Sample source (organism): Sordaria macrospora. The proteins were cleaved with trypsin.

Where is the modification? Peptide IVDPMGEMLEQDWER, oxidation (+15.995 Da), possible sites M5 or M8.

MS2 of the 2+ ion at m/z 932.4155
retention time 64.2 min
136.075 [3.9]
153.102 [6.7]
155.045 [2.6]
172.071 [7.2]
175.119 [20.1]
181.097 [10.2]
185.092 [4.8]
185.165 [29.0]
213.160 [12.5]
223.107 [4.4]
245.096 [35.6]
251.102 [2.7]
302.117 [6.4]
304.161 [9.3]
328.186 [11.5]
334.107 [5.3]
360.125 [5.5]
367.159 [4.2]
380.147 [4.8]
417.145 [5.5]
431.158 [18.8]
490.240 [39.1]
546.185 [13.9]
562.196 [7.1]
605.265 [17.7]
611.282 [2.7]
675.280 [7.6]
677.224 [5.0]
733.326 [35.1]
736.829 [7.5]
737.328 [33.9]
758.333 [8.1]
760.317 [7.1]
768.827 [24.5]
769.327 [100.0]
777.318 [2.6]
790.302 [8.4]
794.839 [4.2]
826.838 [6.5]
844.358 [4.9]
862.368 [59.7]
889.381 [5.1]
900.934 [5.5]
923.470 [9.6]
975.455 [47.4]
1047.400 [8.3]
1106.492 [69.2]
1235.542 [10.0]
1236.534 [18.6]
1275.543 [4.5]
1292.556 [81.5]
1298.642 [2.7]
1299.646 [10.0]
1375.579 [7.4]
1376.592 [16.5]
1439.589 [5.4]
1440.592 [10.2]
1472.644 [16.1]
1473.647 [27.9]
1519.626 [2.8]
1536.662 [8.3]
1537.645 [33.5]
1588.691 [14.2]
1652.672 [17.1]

M5 is the site: IVDPM(+15.99)GEMLEQDWER. The ion evidence from y8 at 1106.492, y9 at 1235.542 and y10 at 1292.556 matches a modified M5 and not a modification on M8.

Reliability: 99%
Peaks accounted for: 1292.556 is y10 | 1106.492 is y8 | 862.368 is y6 | 975.455 is y7 | 490.240 is y3 | 245.096 is internal-PM(+15.99) | 733.326 is y5 | 185.165 is a2 | 1473.647 is y12-CH4SO isotope | 768.827 is y12++ | 175.119 is y1 | 431.158 is internal-DWE | 605.265 is y4 | 1472.644 is y12-CH4SO | 213.160 is b2 | 328.186 is b3 | 1235.542 is y9 | 304.161 is y2 | 758.333 is b7 | 675.280 is internal-PM(+15.99)GEML | 736.829 is y12-CH4SO++ | 562.196 is internal-PM(+15.99)GEM | 760.317 is y12-NH3++ | 302.117 is internal-PM(+15.99)G | 417.145 is internal-DPM(+15.99)G | 1439.589 is y11 | 334.107 is internal-M(+15.99)GE | 889.381 is b8 | 844.358 is y6-H2O | 1519.626 is y12-NH3 | 611.282 is b6-H2O